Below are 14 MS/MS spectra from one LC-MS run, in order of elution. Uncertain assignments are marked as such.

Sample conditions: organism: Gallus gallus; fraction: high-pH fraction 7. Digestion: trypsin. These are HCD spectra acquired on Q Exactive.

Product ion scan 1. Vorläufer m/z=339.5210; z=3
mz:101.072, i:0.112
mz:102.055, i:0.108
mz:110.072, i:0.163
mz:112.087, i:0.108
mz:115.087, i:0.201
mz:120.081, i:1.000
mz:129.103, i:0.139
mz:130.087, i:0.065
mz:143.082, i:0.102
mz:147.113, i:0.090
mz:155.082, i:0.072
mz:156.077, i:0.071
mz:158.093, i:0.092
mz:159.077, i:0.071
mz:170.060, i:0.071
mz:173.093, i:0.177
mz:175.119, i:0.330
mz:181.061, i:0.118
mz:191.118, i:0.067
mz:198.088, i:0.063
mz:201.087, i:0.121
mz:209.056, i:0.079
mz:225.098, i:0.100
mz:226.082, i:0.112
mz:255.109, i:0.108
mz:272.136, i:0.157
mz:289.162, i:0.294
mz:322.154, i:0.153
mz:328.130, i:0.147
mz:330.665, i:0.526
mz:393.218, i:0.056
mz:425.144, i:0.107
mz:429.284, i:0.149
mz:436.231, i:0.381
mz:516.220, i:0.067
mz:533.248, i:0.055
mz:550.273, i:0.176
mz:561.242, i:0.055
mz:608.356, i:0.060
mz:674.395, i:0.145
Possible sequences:
1. AAAESNLK(cam)R 35%
Precursor neutral mass: 1015.541 Da
Fragment assignments:
y1+ 175.119
a2+ 115.087
y5+ 674.395
imm R-NH3 112.087
imm E 102.055
b2+ 143.082
y1-NH3+ 158.093
y6-H2O++ 393.218

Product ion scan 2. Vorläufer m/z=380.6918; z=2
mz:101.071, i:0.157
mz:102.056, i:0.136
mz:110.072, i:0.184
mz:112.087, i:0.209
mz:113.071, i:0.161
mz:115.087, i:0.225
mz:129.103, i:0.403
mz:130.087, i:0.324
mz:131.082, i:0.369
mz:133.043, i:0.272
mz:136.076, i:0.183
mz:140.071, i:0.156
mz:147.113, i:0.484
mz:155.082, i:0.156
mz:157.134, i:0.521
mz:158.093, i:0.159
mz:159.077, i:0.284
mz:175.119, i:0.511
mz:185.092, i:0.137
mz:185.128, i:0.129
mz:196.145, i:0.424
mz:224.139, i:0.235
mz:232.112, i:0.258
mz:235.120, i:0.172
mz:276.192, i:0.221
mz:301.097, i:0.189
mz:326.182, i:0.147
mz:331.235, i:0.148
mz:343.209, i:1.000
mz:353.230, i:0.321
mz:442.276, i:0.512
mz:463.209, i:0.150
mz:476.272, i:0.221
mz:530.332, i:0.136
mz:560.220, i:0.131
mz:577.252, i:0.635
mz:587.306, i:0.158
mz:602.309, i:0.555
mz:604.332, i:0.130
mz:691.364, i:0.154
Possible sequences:
1. ASC(cam)VPAR 95%
PTMs: carbamidomethylation on C3; Theoretical neutral mass: 759.3698 Da; Precursor neutral mass: 759.369 Da; Order not shown by the fragments: A1-S2, P5-A6
Fragment assignments:
y3+ 343.209
y5+ 602.309
y4+ 442.276
y1+ 175.119
a2+ 131.082
b2+ 159.077
imm C(cam) 133.043
imm R-NH3 112.087
b3-H2O+ 301.097
y1-NH3+ 158.093
y3-NH3+ 326.182

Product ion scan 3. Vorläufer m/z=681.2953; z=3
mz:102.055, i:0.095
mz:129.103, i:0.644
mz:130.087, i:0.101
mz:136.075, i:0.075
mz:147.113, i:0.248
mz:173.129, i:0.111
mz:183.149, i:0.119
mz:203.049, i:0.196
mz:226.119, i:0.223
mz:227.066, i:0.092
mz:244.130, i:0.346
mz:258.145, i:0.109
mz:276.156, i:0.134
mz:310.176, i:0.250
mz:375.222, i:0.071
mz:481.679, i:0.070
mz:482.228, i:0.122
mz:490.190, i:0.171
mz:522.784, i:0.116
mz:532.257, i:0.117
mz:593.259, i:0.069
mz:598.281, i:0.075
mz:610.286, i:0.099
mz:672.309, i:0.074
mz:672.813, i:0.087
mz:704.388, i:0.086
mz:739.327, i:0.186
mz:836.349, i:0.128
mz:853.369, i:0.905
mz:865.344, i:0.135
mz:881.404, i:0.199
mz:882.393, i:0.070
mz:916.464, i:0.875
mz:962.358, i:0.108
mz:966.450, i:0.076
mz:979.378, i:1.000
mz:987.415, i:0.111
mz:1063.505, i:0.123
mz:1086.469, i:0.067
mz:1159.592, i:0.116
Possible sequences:
1. VDS(ph)PKEENPLNEQGDYK 90%
PTMs: phosphorylation on S3; Theoretical neutral mass: 2040.8677 Da; Precursor neutral mass: 2040.864 Da; Order not shown by the fragments: V1-N8, G14-D15
Fragment assignments:
b8+ 979.378
y7+ 853.369
y1-H2O+ 129.103
y2+ 310.176
y1+ 147.113
b8-H3PO4+ 881.404
y6+ 739.327
b8++ 490.190
y7-NH3+ 836.349
y9+ 1063.505
y4+ 482.228
y9++ 532.257
internal KE 258.145
b8-NH3+ 962.358
y1-NH3+ 130.087
y5+ 610.286
imm E 102.055
y8+ 966.450
imm Y 136.075
internal PKEEN 598.281
b8-NH3++ 481.679
y5-NH3+ 593.259

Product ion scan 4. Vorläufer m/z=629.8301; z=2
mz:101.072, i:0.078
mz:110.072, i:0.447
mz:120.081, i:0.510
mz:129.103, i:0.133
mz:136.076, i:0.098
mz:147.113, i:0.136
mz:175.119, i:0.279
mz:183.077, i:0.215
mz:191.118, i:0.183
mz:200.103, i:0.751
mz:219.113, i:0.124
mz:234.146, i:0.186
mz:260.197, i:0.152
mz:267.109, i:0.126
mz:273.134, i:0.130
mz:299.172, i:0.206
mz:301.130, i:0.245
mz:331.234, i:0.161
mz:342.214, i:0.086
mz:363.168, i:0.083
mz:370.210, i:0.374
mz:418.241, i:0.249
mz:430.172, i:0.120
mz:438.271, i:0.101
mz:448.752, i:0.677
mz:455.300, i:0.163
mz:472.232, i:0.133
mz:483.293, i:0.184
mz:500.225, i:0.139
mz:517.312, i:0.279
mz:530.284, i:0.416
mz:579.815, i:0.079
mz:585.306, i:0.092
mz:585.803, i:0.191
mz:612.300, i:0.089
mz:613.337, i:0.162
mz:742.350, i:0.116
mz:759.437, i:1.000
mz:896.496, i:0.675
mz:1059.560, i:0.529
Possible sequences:
1. AQYHELVATAR 99%
PTMs: none; Theoretical neutral mass: 1257.6466 Da; Precursor neutral mass: 1257.646 Da; Peptide ends: one end was not made by the enzyme; Order not shown by the fragments: A1-Q2, E5-L6, A8-A10
Fragment assignments:
y7+ 759.437
b2+ 200.103
y8++ 448.752
y8+ 896.496
y9+ 1059.560
imm H 110.072
y9++ 530.284
y5+ 517.312
y1+ 175.119
y4+ 418.241
internal YH 301.130
b2-NH3+ 183.077
y10-NH3++ 585.803
b4+ 500.225
a4+ 472.232
internal YH-CO 273.134
internal HE 267.109
internal YHE 430.172
b6+ 742.350
imm Y 136.076
y10-H2O++ 585.306
b3+ 363.168
imm Q 101.072

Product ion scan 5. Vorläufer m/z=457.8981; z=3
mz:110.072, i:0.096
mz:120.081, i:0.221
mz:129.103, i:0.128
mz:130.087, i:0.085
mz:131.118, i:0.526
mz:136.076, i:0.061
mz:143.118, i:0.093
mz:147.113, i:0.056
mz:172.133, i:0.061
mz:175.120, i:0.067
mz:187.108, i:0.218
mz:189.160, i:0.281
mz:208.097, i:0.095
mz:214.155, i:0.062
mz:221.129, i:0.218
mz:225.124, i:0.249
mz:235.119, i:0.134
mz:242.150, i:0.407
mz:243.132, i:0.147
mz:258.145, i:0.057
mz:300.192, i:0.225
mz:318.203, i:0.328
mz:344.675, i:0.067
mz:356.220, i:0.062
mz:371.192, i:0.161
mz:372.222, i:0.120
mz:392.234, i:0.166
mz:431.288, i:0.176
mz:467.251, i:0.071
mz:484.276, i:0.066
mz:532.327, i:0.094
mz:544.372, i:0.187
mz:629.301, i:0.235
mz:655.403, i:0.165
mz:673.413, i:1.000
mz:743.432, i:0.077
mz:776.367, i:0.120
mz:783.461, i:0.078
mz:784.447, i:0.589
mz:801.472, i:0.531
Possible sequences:
1. TFLPHFPENNR 60%
Precursor neutral mass: 1370.672 Da
Fragment assignments:
y5+ 629.301
imm F 120.081
a2+ 221.129
y6+ 776.367
imm H 110.072
y1+ 175.120

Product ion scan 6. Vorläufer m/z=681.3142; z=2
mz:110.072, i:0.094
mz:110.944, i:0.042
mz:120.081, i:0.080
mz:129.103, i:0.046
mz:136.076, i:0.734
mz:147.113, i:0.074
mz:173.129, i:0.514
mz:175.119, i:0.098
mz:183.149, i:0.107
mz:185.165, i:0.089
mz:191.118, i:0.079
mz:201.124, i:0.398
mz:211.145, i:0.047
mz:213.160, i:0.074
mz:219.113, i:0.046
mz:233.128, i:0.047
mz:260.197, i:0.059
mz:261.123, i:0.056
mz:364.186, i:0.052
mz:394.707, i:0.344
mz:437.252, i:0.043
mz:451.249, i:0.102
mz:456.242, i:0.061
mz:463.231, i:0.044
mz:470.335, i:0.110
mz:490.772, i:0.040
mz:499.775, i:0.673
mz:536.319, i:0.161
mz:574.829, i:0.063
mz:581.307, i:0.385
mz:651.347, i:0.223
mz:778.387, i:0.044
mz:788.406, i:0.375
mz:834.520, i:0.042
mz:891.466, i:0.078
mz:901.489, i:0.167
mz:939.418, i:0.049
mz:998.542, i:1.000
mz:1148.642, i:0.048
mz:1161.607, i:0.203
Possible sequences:
1. AFGFGNSSFGDQK 40%
Precursor neutral mass: 1360.614 Da
Fragment assignments:
imm F 120.081
a2+ 191.118
y1+ 147.113
y9+ 939.418
y1-H2O+ 129.103
b2+ 219.113

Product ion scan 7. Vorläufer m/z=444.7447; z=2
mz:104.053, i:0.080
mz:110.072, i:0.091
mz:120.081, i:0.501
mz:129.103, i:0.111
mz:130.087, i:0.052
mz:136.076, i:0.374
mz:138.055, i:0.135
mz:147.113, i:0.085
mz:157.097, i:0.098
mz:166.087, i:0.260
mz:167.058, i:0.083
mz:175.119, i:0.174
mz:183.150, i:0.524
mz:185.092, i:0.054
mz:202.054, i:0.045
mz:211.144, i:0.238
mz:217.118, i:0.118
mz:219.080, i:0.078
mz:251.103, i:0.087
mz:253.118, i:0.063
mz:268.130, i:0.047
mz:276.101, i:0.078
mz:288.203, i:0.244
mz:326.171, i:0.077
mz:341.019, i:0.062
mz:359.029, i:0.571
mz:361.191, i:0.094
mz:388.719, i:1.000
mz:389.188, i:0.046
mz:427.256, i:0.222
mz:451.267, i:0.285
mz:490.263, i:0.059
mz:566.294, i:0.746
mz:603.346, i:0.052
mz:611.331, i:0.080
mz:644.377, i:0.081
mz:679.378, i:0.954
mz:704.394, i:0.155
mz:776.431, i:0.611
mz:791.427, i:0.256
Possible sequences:
1. PSTSDLLR 65%
2. PSTLSDLR 20%
Precursor neutral mass: 887.475 Da
Fragment assignments under the best match:
y7+ 791.427
y2+ 288.203
y1+ 175.119
y6+ 704.394
a2+ 157.097
b2+ 185.092
y5+ 603.346
b3-H2O+ 268.130

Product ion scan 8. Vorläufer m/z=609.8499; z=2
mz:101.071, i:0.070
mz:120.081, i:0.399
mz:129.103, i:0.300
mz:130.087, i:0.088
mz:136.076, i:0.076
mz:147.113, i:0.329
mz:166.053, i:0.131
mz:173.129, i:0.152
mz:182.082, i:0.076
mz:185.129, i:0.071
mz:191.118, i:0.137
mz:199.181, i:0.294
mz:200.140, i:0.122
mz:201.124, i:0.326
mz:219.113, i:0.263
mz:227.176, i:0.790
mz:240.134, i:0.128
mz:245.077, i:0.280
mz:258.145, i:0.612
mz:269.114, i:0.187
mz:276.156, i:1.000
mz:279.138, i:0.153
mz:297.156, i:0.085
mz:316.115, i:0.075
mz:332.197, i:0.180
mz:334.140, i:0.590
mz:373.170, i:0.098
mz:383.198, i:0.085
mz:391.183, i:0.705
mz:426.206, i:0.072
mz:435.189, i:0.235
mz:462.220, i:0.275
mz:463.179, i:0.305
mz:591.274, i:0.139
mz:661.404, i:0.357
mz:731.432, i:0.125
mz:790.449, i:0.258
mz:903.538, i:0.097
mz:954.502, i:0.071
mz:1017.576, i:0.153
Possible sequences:
1. VTNIEPLLYR picked at isotope +1 90%
PTMs: none; Theoretical neutral mass: 1216.6816 Da; Precursor neutral mass: 1217.685 Da (M+1 peak); Order not shown by the fragments: V1-T2, P6-R10
Fragment assignments:
y5+ 661.404
b2+ 201.124
y6+ 790.449
y8+ 1017.576
a2+ 173.129
y7+ 903.538
b3-H2O+ 297.156
imm Y 136.076

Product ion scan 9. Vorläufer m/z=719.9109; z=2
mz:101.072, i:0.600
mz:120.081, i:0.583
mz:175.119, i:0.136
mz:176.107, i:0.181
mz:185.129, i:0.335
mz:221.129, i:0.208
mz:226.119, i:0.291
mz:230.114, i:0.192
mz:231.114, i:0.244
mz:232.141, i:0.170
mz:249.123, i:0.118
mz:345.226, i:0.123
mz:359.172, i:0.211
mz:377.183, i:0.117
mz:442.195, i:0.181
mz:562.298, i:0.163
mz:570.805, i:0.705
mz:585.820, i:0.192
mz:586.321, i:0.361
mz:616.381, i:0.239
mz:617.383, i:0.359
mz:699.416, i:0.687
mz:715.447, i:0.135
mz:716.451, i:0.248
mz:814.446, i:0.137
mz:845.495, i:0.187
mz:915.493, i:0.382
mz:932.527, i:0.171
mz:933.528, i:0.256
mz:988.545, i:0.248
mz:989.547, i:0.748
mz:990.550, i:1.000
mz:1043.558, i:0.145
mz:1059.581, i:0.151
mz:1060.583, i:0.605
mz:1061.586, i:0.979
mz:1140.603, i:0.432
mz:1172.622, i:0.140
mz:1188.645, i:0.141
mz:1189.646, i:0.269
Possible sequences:
1. LALPQTDPSLLNR picked at isotope +1 99%
PTMs: none; Theoretical neutral mass: 1436.7987 Da; Precursor neutral mass: 1437.807 Da (M+1 peak); Order not shown by the fragments: L1-A2, P8-N12
Fragment assignments:
y10++ 570.805
y6+ 699.416
imm Q 101.072
y10+ 1140.603
y8+ 915.493
b2+ 185.129
internal PQTD 442.195
y10-NH3++ 562.298
y9+ 1043.558
y7+ 814.446
y1+ 175.119

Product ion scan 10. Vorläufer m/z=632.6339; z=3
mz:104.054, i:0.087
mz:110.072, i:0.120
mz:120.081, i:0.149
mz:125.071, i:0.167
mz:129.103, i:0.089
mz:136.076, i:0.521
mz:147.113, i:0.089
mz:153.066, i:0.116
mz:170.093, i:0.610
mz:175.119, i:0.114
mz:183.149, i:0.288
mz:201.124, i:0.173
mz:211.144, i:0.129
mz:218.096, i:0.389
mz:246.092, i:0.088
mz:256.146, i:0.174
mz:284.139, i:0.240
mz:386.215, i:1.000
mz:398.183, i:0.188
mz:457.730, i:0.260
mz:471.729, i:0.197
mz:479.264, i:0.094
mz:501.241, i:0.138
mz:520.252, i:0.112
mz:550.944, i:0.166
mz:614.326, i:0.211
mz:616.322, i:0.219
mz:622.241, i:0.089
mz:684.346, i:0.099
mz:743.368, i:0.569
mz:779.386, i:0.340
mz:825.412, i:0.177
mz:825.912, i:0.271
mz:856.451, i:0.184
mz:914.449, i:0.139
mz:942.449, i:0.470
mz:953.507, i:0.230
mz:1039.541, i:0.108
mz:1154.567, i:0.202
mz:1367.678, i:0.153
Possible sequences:
1. NMPWNVDTLSK(cam)DGFSK 35%
Precursor neutral mass: 1894.880 Da
Fragment assignments:
a2+ 218.096
y14++ 825.912
y10+ 1154.567
y7+ 825.412
y14+++ 550.944
y12+ 1367.678
imm F 120.081
y9+ 1039.541
y12++ 684.346
y1-H2O+ 129.103
y1+ 147.113
b2+ 246.092
imm M 104.054

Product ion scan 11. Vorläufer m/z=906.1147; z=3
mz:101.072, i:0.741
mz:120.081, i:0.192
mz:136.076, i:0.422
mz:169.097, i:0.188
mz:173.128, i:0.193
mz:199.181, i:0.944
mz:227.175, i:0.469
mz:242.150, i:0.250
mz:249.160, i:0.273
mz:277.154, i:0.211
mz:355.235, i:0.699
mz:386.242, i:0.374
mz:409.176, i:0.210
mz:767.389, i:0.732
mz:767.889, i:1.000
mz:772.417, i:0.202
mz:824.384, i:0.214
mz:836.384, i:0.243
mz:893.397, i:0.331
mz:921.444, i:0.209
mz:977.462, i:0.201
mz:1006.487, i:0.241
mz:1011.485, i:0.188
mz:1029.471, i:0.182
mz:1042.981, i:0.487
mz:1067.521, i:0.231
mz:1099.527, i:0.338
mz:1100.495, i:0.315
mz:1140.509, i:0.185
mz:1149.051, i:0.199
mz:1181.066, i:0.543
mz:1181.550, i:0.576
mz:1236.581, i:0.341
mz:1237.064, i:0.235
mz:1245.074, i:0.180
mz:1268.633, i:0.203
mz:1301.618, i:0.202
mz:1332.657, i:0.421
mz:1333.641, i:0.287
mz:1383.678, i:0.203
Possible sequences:
1. LLQYLDQAVSHDPQTLEQNIM(ox)DK picked at isotope +1 99%
PTMs: oxidation on M21; Theoretical neutral mass: 2714.3221 Da; Precursor neutral mass: 2715.322 Da (M+1 peak); Order not shown by the fragments: D6-Q7, A8-V9, S10-D12, P13-T15, E17-I20, M21-K23
Fragment assignments:
a2+ 199.181
imm Q 101.072
b3+ 355.235
y20++ 1181.066
y18++ 1042.981
b2+ 227.175
imm Y 136.076
y11+ 1332.657
y21-NH3++ 1236.581
y19++ 1099.527
y7+ 893.397
internal YL-CO 249.160
internal LQ 242.150
y14++ 836.384
y8+ 1006.487
y19-CH4SO++ 1067.521
internal YL 277.154
y3+ 409.176
y16++ 921.444
b12+ 1383.678
y22++ 1301.618
y20-CH4SO++ 1149.051
y21++ 1245.074

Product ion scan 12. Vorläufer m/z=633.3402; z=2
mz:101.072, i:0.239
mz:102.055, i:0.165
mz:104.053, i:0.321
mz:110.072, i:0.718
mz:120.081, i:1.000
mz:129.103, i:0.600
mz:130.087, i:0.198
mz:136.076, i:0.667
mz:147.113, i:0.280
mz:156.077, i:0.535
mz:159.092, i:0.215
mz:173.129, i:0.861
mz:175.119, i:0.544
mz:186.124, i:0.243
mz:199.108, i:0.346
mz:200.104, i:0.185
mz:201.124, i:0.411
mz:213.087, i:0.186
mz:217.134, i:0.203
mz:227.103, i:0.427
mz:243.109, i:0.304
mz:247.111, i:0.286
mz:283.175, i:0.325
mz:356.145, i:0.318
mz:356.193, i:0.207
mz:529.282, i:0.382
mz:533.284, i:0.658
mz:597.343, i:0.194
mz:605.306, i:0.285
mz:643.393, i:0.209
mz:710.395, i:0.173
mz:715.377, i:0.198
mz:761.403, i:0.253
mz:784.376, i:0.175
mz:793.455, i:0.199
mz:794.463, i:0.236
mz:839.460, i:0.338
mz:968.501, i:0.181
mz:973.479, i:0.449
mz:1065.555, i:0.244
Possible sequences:
1. SIPEELLQLSH 99%
PTMs: none; Theoretical neutral mass: 1264.6663 Da; Precursor neutral mass: 1264.666 Da; Peptide ends: one end was not made by the enzyme; Order not shown by the fragments: S1-I2, E5-Q8
Fragment assignments:
a2+ 173.129
imm H 110.072
y9++ 533.284
y1+ 156.077
b2+ 201.124
y7+ 839.460
internal PEE 356.145
y2+ 243.109
y9+ 1065.555
imm Q 101.072
y3+ 356.193
y8+ 968.501
imm E 102.055

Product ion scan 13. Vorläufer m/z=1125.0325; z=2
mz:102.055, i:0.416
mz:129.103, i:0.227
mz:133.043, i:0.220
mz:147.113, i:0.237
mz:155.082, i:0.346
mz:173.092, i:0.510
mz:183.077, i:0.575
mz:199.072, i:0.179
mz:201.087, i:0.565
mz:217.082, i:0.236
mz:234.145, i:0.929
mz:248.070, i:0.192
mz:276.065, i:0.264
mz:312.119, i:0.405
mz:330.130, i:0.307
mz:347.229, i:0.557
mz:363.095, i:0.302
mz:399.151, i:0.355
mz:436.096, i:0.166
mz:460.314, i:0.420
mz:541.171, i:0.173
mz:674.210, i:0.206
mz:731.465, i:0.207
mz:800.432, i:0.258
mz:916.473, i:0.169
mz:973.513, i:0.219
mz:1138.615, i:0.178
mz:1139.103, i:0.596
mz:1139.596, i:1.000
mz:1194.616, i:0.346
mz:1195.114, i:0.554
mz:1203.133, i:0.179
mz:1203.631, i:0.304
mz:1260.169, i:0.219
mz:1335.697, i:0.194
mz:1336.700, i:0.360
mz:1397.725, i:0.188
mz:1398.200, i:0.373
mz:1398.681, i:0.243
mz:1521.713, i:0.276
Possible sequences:
1. NLGNADNTAWASMTPQELWK picked at isotope +2 45%
2. EAESYASIKEAQVESFM(ox)WK 15%
Precursor neutral mass: 2248.050 Da (M+2 peak)
Fragment assignments under the best match:
imm E 102.055
y6+ 800.432
y1+ 147.113
y1-H2O+ 129.103

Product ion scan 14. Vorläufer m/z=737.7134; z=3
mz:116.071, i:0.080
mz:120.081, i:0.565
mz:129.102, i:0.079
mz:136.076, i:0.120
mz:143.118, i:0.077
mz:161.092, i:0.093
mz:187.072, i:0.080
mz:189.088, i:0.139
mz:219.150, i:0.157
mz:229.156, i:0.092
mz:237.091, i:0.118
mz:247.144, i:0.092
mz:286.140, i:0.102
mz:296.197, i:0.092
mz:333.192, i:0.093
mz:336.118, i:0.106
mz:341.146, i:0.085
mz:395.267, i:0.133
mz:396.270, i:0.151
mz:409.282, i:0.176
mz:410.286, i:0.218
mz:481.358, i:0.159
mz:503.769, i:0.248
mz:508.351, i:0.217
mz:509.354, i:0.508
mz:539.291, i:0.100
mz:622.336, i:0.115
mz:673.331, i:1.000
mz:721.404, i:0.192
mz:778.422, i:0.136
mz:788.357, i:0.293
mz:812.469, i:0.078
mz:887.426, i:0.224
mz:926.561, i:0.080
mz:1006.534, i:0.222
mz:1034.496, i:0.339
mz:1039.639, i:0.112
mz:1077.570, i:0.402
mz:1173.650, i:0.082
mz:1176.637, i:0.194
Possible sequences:
1. SGLVHGAVGLDAVFVDPGGEWK picked at isotope +1 90%
PTMs: none; Theoretical neutral mass: 2209.1168 Da; Precursor neutral mass: 2210.118 Da (M+1 peak); Order not shown by the fragments: S1-A7, L10-D11, P17-E20, W21-K22
Fragment assignments:
y6+ 673.331
imm F 120.081
b12+ 1077.570
y9+ 1034.496
y7+ 788.357
b11++ 503.769
y8+ 887.426
b11+ 1006.534
b13+ 1176.637
b8+ 721.404
internal VF-CO 219.150
b9+ 778.422
b7+ 622.336
internal GLD 286.140
b12++ 539.291
y2+ 333.192
internal VF 247.144
internal PGGE 341.146
internal DA 187.072
y1-H2O+ 129.102